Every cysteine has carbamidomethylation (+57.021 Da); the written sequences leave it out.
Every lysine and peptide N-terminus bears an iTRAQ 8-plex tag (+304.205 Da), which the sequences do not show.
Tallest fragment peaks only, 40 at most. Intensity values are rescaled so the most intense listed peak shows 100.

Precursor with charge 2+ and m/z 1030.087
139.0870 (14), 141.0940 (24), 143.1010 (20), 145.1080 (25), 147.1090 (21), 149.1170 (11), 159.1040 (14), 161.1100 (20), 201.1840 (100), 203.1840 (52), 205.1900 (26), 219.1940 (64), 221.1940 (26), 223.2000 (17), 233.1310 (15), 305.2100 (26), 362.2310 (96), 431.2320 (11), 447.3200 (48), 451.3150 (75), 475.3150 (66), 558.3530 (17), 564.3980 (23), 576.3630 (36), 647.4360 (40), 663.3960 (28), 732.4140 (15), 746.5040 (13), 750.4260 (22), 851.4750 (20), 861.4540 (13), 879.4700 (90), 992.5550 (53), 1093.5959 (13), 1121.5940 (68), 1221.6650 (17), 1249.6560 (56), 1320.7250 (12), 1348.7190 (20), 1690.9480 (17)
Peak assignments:
y1 451.3150
y2 564.3980
b1 362.2310
b2 475.3150
b3 576.3630
b4 663.3960
b5 750.4260
b6 879.4700
b7 992.5550
b8 1121.5940
b9 1249.6560
b10 1348.7190
y3-CH4SO 647.4360
y4-CH4SO 746.5040
b3-H2O 558.3530
b5-H2O 732.4140
b6-H2O 861.4540
a2 447.3200
a6 851.4750
a8 1093.5959
a10 1320.7250
whole tag 305.2100
Peptide matches:
- GLTSSELEQVM[Oxidation]LK (firm)
Mods: oxidation on M11
Calculated monoisotopic mass: 2058.1492 Da
Intensity explained: 63%
Backbone bonds with an ion: 12 of 12
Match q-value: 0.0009
Taxon: Phaeodactylum tricornutum
Neutral mass: 2058.159 Da

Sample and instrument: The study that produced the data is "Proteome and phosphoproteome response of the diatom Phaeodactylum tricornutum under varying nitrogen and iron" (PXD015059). The sample was taken from Phaeodactylum tricornutum. The sample: material: cells. enzyme=trypsin. MS used: LTQ Orbitrap Velos.